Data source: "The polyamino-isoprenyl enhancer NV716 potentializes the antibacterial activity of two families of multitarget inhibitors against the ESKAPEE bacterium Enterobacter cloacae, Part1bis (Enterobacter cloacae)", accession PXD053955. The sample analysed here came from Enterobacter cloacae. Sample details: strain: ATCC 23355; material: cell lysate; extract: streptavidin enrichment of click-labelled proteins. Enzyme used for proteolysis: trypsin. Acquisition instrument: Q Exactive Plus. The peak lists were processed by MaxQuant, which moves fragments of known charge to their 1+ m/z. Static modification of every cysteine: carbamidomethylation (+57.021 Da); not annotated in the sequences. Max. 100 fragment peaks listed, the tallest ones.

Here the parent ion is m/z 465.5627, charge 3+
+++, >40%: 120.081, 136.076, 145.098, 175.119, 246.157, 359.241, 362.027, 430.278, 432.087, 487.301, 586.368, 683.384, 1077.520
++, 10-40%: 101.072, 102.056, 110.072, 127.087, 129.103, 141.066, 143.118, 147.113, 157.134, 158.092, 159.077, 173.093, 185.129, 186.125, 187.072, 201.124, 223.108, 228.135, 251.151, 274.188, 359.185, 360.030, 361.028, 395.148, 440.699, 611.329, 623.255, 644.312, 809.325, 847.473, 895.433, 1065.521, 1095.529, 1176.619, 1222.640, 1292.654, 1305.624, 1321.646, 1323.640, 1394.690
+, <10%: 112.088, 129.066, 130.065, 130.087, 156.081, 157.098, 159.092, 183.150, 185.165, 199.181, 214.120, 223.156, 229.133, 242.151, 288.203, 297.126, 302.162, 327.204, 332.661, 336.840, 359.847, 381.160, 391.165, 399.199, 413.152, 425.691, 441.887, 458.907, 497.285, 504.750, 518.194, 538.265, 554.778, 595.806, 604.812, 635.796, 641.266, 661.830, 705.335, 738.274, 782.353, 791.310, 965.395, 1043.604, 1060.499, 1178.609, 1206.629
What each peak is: no assignments
Proposed peptides: no peptide assigned
Observed mass: 1393.666 Da